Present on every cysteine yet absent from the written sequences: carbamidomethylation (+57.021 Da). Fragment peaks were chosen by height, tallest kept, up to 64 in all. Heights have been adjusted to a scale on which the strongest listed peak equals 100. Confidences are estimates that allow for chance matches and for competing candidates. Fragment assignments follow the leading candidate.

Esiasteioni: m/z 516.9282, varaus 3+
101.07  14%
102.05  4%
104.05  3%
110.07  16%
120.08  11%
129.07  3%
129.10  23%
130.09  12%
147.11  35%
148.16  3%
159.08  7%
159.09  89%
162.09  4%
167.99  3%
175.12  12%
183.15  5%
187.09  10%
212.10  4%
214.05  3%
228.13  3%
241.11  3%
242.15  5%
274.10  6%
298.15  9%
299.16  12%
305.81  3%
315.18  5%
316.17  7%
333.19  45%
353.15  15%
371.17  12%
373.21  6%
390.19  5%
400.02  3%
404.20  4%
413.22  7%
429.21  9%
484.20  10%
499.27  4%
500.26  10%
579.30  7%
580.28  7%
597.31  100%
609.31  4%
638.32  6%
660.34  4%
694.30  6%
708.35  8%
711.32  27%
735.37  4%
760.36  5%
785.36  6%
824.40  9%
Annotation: y1 +R = 175.12; y3 +HT = 413.22; y4 +S = 500.26; y5 +P = 597.31; y5^2+ = 299.16; b3 +TNH = 353.15; b4 +M = 484.20; b6 +IN = 711.32; b7 +L = 824.40; y5-H2O = 579.30; y5-NH3 = 580.28; y6-NH3 = 708.35; b6-NH3 = 694.30; b7-NH3^2+ = 404.20; immonium Q = 101.07; immonium M = 104.05; immonium H = 110.07
Possible identities:
#1 TNHMINLQPSHTR - high
Chemical formula: C64H105N23O20S; Mass error: +0.0 ppm; Bonds covered: 8 of 12; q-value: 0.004; Precursor neutral mass: 1547.763 Da; Termini: one end was not made by the enzyme

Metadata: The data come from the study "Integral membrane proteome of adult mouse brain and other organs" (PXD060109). The specimen is from Mus musculus. For digestion, trypsin was used.